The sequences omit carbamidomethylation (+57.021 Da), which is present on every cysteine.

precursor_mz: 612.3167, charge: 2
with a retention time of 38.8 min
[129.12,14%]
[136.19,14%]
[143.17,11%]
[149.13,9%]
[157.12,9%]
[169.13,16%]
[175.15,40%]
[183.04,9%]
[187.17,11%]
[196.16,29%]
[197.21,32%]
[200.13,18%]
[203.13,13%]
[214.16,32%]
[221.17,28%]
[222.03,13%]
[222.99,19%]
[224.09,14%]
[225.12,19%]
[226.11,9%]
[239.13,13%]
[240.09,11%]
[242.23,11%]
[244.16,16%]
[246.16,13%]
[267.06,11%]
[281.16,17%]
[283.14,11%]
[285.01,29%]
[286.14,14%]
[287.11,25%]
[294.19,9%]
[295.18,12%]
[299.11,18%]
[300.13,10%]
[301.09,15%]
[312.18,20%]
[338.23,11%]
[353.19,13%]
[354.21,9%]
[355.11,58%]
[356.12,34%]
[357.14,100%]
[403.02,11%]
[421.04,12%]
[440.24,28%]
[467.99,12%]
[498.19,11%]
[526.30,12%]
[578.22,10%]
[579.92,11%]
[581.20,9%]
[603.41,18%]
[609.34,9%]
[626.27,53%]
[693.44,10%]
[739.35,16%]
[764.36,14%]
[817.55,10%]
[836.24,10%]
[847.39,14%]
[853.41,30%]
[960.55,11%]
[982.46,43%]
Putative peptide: QLENIWQHR
Assignment confidence: confident
Could also be: none close
Modified residues: none
Elemental formula: C54H82N18O15
Monoisotopic mass: 1222.6207 Da
Mass error: -1.5 ppm
Intensity explained: 30%
From protein: Triple functional domain protein (TRIO, O75962)
Protein positions: 550-558
Taxon: Homo sapiens
Order not shown by the fragments: Q1-L2
Peak assignments: y1 175.15 | y2 312.18 | y3 440.24 | y4 626.27 | y5 739.35 | y6 853.41 | y7 982.46 | b2 242.23 | y1-H2O 157.12 | y2-H2O 294.19 | y2-NH3 295.18 | b2-NH3 225.12 | b3-H2O 353.19 | a2 214.16 | precursor-H2O++ 603.41

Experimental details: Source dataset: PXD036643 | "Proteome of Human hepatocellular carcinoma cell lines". The sample analysed here came from Homo sapiens. The sample: run type: fraction series; strain: HCCLM3; material: cultured cells; health: hepatocellular carcinoma; medium: DMEM with 10% fetal bovine serum; extract: whole-cell lysate tryptic peptides, high-pH reversed-phase fractionated; fraction: 4. Digestion was done with trypsin. MS instrument: Q Exactive HF | fragmentation: HCD. Fragments were measured at unit resolution, so match them within 0.5 m/z.